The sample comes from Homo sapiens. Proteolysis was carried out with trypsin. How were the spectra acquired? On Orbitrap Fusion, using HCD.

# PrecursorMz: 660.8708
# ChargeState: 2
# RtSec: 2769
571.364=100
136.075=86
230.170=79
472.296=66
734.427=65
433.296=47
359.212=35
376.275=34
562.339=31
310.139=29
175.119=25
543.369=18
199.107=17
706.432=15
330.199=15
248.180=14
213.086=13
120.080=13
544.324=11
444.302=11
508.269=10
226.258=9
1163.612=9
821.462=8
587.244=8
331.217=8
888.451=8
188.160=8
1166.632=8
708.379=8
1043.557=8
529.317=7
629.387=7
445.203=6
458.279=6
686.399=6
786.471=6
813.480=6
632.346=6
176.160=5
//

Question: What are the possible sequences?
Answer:
  [TMT6plex]-YDLSLPVER (0.95)

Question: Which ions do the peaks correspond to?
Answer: imm. Y at 136.075, y1 at 175.119, tag ion at 230.170, b2 at 508.269, b4 at 708.379, y7 at 813.480, b5 at 821.462

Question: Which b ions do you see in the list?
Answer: b2, b4 and b5.

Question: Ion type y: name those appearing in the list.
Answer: y1 and y7.

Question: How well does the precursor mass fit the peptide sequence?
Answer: The deviation from the calculated m/z of 660.8717 is -1.3 ppm.

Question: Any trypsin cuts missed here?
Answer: No, none.